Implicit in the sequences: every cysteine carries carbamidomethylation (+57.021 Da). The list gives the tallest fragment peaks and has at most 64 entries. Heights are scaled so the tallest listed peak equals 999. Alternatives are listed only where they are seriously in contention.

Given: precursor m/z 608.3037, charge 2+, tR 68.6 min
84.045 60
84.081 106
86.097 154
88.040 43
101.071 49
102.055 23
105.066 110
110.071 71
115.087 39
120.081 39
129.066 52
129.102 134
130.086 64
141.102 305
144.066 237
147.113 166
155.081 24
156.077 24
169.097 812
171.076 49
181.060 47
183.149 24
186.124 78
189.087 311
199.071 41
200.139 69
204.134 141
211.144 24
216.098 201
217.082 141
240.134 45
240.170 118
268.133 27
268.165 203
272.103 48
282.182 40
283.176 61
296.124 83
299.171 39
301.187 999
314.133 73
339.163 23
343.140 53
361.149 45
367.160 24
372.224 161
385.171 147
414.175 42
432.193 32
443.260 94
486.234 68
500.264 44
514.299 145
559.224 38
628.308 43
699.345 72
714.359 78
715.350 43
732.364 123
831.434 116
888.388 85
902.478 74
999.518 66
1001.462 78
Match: DTPAVW[Dioxidation]AAAPGK 0.90
Explained intensity: 71%
Cleavages seen: 10 of 11
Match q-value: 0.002
Measured neutral mass: 1214.593 Da
Order taken from the database: D1-T2
Annotation: 84.081 [immonium K-NH3] | 88.040 [a1] | 129.102 [y1-H2O] | 130.086 [y1-NH3] | 141.102 [internal PA-CO] | 147.113 [y1] | 155.081 [internal PG] | 169.097 [internal PA] | 186.124 [y2-H2O] | 189.087 [a2] | 199.071 [b2-H2O] | 204.134 [y2] | 217.082 [b2] | 240.134 [internal AAP] | 268.165 [internal PAV] | 283.176 [y3-H2O] | 296.124 [b3-H2O] | 301.187 [y3] | 314.133 [b3] | 361.149 [internal W[Dioxidation]AA] | 367.160 [b4-H2O] | 372.224 [y4] | 385.171 [b4] | 443.260 [y5] | 486.234 [internal PAVW[Dioxidation]] | 500.264 [y10^2] | 514.299 [y6] | 628.308 [internal PAVW[Dioxidation]AA] | 715.350 [y7-NH3] | 732.364 [y7] | 831.434 [y8] | 902.478 [y9] | 999.518 [y10]

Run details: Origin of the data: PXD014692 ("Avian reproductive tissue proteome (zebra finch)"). Sample source (organism): Taeniopygia guttata. The sample: run type: fraction series; extract: RIPA buffer protein extract, SDS-PAGE in-gel tryptic digest. Digestion enzyme: trypsin. Instrument = Q Exactive; fragmentation = HCD.